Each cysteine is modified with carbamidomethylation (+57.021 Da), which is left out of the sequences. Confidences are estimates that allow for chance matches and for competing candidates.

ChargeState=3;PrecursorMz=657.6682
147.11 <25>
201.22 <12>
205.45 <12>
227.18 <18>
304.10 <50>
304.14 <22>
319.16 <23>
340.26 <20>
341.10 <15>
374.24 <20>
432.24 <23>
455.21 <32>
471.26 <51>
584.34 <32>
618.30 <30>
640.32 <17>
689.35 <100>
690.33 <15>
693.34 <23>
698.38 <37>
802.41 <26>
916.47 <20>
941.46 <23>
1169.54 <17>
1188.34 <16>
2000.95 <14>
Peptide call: RLSNLNQDNNLAEDNLK
Chance of being right: 0.99
Alternatives: nothing close
PTMs: none; Elemental formula: C80H135N27O31; Monoisotopic mass: 1969.9817 Da; Precursor error: +0.5 ppm; Share of listed intensity explained: 55%; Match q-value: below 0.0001; Precursor neutral mass: 1969.983 Da
Matched peaks:
147.11	y1
374.24	y3
618.30	y5
689.35	y6
802.41	y7
916.47	y8
471.26	b4
584.34	b5
698.38	b6
941.46	b8
1169.54	b10

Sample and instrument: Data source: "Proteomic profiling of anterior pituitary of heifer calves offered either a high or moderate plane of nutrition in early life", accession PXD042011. Derived from Bos taurus. Conditions of this sample: material: anterior pituitary; time: 21 weeks of age. The peptides come from proteins digested with trypsin. Precursors were fragmented using HCD; instrument: Q Exactive HF.